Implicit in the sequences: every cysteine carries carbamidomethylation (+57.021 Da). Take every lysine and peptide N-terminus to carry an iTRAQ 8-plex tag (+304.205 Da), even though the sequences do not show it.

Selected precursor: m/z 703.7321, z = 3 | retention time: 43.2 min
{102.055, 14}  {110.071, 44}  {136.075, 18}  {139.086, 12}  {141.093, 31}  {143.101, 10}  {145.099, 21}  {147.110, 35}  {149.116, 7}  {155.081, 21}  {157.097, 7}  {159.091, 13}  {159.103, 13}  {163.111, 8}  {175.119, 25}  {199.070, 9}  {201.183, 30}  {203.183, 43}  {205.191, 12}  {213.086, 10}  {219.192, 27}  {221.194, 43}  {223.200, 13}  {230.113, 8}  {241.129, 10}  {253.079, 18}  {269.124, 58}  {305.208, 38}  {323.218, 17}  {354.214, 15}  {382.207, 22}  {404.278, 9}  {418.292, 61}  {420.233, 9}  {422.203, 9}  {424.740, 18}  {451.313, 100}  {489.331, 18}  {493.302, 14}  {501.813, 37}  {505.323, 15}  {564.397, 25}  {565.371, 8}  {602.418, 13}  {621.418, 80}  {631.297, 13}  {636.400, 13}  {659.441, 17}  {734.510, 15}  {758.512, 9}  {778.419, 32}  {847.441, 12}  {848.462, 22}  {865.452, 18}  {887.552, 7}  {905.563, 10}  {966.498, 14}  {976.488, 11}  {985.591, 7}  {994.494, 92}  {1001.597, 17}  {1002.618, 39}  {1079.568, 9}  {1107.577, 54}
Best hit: LSTGDSELPGNLGLK (confident)
Monoisotopic mass: 2108.1939 Da
Mass error: -9.2 ppm
Species: Penaeus vannamei
Measured neutral mass: 2108.174 Da
Cleavage: one end was not made by the enzyme
Matched peaks: 451.313 (y(1)), 564.397 (y(2)), 621.418 (y(3)), 734.510 (y(4)), 905.563 (y(6)), 1002.618 (y(7)), 501.813 (y(7)++), 418.292 (b(1)), 505.323 (b(2)), 778.419 (b(5)), 865.452 (b(6)), 994.494 (b(7)), 1107.577 (b(8)), 985.591 (y(7)-NH3), 493.302 (y(7)-NH3++), 847.441 (b(6)-H2O), 976.488 (b(7)-H2O), 966.498 (a(7)), 155.081 (internal-PG), 269.124 (internal-PGN), 382.207 (internal-LPGN), 102.055 (imm. E)

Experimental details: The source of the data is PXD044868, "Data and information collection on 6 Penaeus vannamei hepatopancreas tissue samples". The sample analysed here came from Penaeus vannamei. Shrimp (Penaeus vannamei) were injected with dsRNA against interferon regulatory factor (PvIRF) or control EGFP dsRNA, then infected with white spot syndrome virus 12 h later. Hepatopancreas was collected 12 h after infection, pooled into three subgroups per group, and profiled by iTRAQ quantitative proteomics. The sample was digested using trypsin. Which instrument? Q Exactive HF.